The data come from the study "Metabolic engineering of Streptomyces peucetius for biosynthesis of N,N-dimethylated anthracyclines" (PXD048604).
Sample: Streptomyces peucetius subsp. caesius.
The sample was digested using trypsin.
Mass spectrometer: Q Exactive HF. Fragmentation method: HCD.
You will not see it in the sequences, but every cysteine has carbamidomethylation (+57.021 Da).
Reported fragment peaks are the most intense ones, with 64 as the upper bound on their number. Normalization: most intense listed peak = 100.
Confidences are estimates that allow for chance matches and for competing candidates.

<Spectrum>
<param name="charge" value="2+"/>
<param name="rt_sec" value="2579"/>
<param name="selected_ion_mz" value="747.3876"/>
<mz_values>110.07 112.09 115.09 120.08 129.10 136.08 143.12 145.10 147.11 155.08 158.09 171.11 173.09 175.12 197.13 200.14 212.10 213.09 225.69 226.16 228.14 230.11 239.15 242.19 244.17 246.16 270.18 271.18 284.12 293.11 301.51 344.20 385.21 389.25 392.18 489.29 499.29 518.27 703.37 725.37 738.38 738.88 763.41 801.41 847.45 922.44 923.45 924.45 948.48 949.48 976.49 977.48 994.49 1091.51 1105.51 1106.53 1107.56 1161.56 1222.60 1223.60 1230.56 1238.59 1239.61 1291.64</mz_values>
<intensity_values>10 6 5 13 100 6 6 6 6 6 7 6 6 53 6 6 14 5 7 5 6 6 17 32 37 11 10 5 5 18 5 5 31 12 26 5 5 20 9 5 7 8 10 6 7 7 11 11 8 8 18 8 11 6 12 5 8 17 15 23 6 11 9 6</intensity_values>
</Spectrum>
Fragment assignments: 112.09 (immonium R-NH3), 120.08 (immonium F), 158.09 (y1-NH3), 175.12 (y1), 239.15 (b2-NH3), 271.18 (y2-NH3), 389.25 (y3), 518.27 (b4), 738.38 (precursor-H2O++), 738.88 (precursor-NH3++), 847.45 (y7), 976.49 (y8), 1091.51 (y9), 1105.51 (b9), 1238.59 (y10)
Peptide call: VRFDEESLETLR
How sure: 0.99
Lower-ranked matches: n/a
Mass error: +5.7 ppm
Intensity explained: 26%
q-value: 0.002